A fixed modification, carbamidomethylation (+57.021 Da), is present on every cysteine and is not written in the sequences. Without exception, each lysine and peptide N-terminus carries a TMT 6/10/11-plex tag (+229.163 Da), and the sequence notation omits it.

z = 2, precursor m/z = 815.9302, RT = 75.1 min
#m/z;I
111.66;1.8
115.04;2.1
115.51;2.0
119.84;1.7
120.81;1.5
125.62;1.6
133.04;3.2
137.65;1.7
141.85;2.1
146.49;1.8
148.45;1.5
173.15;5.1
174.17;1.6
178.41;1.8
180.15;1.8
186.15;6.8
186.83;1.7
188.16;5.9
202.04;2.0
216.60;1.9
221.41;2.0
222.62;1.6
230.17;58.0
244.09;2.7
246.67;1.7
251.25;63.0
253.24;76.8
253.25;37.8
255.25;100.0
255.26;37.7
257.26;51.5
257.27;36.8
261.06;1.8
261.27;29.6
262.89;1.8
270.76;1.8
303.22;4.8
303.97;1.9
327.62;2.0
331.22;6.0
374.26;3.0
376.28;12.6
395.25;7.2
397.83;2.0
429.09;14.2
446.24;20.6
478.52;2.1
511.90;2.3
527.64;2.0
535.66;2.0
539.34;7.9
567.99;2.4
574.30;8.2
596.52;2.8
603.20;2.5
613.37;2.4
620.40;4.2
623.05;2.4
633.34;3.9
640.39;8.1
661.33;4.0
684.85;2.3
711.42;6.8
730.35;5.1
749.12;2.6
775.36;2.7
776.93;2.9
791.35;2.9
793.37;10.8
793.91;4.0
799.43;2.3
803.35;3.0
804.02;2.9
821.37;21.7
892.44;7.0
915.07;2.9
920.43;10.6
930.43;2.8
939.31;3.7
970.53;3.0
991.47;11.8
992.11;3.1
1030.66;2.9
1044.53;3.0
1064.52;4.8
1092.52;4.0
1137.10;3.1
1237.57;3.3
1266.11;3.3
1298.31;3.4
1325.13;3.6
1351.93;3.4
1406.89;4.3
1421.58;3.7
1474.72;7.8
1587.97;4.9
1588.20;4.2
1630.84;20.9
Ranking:
1. TDQSCVATYK [secure, 99%]
Calculated mass: 1629.8438 Da | Precursor error: +1.3 ppm | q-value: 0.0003 | Source protein: Aminoacyl tRNA synthetase complex interacting multifunctional protein 1a (A0A3Q2FDV9) | Protein positions: 285-294 | Taxon: Cyprinodon variegatus
Interpreted peaks: {"133.04": "Imm-C(cam)", "230.17": "intact tag", "303.22": "a1+", "331.22": "b1+", "376.28": "y1+", "446.24": "b2+", "539.34": "y2+", "574.30": "b3+", "633.34": "a4+", "640.39": "y3+", "661.33": "b4+", "711.42": "y4+", "793.37": "a5+", "803.35": "b5-H2O+", "821.37": "b5+", "892.44": "a6+", "920.43": "b6+", "970.53": "y6+", "991.47": "b7+", "1064.52": "a8+", "1092.52": "b8+", "1237.57": "b9-H2O+", "1630.84": "prec+"}

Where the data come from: Taxonomy: Cyprinodon variegatus. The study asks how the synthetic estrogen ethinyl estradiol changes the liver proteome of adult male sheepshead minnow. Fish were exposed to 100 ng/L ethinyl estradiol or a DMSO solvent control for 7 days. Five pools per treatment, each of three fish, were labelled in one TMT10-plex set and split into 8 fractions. Sample conditions: run type: fraction series; material: liver; sex: male; TMT mix: 5 ethinyl estradiol 100 ng/L pools and 5 solvent control (DMSO) pools; time: 7 days exposure. Proteolytic enzyme: trypsin. Spectra were acquired on LTQ Orbitrap Elite.